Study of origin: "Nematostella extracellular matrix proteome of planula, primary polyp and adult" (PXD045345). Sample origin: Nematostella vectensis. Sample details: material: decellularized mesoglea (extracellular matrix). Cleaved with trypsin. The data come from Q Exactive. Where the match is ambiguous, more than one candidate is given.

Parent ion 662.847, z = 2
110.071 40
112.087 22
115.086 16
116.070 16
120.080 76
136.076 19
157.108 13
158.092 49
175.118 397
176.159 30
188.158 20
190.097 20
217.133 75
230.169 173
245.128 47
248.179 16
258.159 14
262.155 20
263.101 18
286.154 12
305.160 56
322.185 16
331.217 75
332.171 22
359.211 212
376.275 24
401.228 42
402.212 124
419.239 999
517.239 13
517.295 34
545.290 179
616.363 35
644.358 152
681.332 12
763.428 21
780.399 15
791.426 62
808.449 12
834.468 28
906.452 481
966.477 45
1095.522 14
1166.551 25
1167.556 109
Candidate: [TMT6plex]-EWVFDPFR
Probability: 99%
Could also be: none
Chemical formula: C62[13C]4H90N13[15N]O15
Theoretical neutral mass: 1323.6815 Da
Intensity explained: 89%
Observed mass: 1323.679 Da
Order not fixed by the main ion series: none
Peak assignments:
m/z 419.239: y3
m/z 906.452: b5
m/z 175.118: y1
m/z 359.211: b1
m/z 545.290: b2
m/z 230.169: whole tag
m/z 644.358: b3
m/z 402.212: y3-NH3
m/z 120.080: imm F
m/z 217.133: int. PF-CO
m/z 331.217: a1
m/z 791.426: b4
m/z 305.160: y2-NH3
m/z 158.092: y1-NH3
m/z 245.128: int. PF
m/z 966.477: y7
m/z 401.228: y3-H2O
m/z 616.363: a3
m/z 517.295: a2
m/z 112.087: imm R-NH3
m/z 763.428: a4
m/z 263.101: int. FD
m/z 322.185: y2
m/z 780.399: y6
m/z 258.159: int. WV-CO
m/z 517.239: y4-NH3
m/z 157.108: y1-H2O
m/z 286.154: int. WV
m/z 681.332: y5